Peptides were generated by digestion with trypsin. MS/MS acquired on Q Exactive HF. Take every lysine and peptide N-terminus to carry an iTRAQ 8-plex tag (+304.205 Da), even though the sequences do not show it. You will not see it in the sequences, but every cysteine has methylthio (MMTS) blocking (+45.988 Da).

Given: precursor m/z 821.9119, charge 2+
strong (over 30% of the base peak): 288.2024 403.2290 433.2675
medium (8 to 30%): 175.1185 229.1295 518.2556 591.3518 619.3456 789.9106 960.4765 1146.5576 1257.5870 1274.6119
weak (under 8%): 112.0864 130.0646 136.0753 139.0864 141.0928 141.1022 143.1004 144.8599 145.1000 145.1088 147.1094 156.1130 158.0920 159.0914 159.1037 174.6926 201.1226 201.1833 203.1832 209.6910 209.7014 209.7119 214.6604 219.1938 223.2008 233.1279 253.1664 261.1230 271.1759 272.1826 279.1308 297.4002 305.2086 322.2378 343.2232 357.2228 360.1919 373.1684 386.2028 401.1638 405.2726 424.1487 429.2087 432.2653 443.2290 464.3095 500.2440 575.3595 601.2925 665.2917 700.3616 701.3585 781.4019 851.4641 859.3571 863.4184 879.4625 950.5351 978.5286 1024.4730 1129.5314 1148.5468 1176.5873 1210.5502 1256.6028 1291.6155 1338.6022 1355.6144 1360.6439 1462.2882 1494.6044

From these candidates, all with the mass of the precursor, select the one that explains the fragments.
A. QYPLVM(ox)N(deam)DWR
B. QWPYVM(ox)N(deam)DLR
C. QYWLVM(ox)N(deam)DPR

B, i.e. QWPYVM(ox)N(deam)DLR. A count of matched b and y ions gives 3 for A, 12 for B and 3 for C.

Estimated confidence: confident
Peak assignments:
Imm-R-NH3: 112.0864
Imm-Y: 136.0753
y1-NH3: 158.0920
Imm-W: 159.0914
y1: 175.1185
internal PY-CO: 233.1279
internal PY: 261.1230
y2-NH3: 271.1759
y2: 288.2024
cleaved tag: 305.2086
internal PYV: 360.1919
y3-NH3: 386.2028
y3: 403.2290
a1: 405.2726
b1: 433.2675
y4-H2O: 500.2440
y4: 518.2556
a2: 591.3518
y5-CH4SO: 601.2925
b2: 619.3456
y5: 665.2917
y6-CH4SO: 700.3616
p-CH4SO++: 789.9106
a4: 851.4641
y7-CH4SO: 863.4184
b4: 879.4625
a5: 950.5351
y8-CH4SO: 960.4765
b5: 978.5286
y8: 1024.4730
y9-CH4SO: 1146.5576
b7-CH4SO: 1176.5873
y9: 1210.5502
b8-CH4SO: 1291.6155
b8-NH3: 1338.6022
b8: 1355.6144